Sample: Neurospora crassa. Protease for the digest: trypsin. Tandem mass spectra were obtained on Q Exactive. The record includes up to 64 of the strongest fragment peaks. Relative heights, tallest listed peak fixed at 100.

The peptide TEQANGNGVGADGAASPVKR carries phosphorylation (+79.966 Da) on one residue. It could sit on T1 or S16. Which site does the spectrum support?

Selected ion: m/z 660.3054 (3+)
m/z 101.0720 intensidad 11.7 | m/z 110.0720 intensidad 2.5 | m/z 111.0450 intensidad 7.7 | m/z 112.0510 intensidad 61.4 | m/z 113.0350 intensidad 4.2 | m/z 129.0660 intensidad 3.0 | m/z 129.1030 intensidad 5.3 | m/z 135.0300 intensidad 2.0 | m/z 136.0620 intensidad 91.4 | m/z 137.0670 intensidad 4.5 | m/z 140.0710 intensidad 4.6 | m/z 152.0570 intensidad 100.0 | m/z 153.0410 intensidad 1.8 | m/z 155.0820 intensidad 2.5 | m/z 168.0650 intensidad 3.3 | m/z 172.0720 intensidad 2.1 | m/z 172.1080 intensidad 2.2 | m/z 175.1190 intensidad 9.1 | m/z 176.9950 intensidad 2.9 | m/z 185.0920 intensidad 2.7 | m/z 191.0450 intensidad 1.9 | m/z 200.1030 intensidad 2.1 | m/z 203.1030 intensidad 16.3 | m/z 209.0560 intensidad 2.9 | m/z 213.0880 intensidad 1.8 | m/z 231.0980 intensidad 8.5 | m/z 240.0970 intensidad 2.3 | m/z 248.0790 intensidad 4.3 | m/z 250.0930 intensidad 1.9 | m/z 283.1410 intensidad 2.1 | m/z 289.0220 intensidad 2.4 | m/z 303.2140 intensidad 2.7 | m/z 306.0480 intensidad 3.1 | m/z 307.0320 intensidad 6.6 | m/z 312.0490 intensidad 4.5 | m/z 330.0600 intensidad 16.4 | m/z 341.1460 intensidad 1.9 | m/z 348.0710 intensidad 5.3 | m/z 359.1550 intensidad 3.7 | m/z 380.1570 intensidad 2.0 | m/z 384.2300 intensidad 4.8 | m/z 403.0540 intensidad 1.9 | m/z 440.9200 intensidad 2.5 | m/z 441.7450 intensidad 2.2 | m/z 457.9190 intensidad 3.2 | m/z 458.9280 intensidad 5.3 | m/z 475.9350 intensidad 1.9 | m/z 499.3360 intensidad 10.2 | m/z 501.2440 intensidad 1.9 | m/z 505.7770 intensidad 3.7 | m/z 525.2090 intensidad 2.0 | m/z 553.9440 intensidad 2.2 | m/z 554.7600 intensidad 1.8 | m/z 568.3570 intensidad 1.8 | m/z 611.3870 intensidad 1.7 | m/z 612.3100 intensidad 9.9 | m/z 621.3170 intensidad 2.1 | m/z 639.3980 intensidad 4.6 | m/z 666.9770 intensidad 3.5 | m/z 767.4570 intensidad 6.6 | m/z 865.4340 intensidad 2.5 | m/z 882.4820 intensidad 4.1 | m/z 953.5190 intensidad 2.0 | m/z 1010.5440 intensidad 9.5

The modification resides on S16; written in full, TEQANGNGVGADGAAS(ph)PVKR. Placement on S16 fits b2 at 231.0980, b3 at 359.1550 and y8 at 865.4340; placement on T1 does not.

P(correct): 99%
Interpreted peaks: 175.12 y1, 303.21 y2, 499.34 y4, 865.43 y8, 554.76 y11++, 231.10 b2, 359.16 b3, 568.36 y5-H3PO4, 639.40 y6-H3PO4, 767.46 y8-H3PO4, 384.23 y8-H3PO4++, 882.48 y9-H3PO4, 441.75 y9-H3PO4++, 953.52 y10-H3PO4, 1010.54 y11-H3PO4, 505.78 y11-H3PO4++, 213.09 b2-H2O, 341.15 b3-H2O, 203.10 a2, 101.07 imm Q